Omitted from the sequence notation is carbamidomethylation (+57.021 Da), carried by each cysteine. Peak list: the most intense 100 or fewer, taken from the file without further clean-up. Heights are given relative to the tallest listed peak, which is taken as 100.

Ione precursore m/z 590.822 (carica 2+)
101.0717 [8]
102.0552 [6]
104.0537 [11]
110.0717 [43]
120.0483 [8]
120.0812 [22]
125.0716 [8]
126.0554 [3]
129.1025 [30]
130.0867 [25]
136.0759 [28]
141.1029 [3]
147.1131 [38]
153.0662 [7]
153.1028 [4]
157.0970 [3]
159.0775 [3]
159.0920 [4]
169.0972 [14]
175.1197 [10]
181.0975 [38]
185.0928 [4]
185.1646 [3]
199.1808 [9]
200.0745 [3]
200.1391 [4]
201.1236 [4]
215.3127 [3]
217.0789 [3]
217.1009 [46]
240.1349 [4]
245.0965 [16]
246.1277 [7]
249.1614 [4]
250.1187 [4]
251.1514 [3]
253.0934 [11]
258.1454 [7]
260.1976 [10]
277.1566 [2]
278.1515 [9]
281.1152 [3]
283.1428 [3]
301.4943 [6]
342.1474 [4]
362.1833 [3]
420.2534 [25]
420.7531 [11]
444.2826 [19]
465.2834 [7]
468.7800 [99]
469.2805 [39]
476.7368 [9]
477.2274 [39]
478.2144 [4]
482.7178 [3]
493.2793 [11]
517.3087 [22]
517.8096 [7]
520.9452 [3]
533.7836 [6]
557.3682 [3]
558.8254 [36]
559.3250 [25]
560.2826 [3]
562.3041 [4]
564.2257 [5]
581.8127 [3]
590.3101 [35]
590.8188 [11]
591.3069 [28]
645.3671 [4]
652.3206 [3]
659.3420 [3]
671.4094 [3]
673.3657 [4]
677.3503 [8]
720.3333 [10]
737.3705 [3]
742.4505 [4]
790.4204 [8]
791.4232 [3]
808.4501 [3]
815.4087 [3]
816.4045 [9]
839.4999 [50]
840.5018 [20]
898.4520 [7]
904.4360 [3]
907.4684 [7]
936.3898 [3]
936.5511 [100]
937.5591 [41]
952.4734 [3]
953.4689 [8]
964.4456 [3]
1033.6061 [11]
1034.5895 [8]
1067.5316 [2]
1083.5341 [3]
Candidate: M(ox)PPPANLPSLK
Certainty: 0.99
Modified residues: oxidation on M1
Formula: C53H89N13O15S
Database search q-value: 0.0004
Peak labels: y1 = 147.1131; y2 = 260.1976; y4 = 444.2826; y5 = 557.3682; y6 = 671.4094; y7 = 742.4505; y8 = 839.4999; y8²⁺ = 420.2534; y9 = 936.5511; y9²⁺ = 468.7800; y10 = 1033.6061; y10²⁺ = 517.3087; b2 = 245.0965; b3 = 342.1474; b7 = 737.3705; y1-H2O = 129.1025; y1-NH3 = 130.0867; b2-CH4SO = 181.0975; b3-CH4SO = 278.1515; b6-CH4SO = 560.2826; b7-CH4SO = 673.3657; b7-NH3 = 720.3333; b8-H2O = 816.4045; a1 = 120.0483; a2 = 217.1009; p-CH4SO²⁺ = 558.8254; internal PA-CO = 141.1029; internal PS-CO = 157.0970; internal PA = 169.0972; internal PS = 185.0928; internal SL = 201.1236; internal PAN = 283.1428; internal PPANL = 493.2793; imm(M) = 104.0537; y8²⁺ M+1 = 420.7531; y9²⁺ M+1 = 469.2805; y10²⁺ M+1 = 517.8096; p-CH4SO²⁺ M+1 = 559.3250; y8 M+1 = 840.5018; y9 M+1 = 937.5591

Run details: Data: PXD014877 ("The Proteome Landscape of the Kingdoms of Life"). Recorded for this sample: organism: Gallus gallus; fraction: high-pH fraction 7. The proteins underwent trypsin digestion. Precursors were fragmented using HCD; instrument: Q Exactive.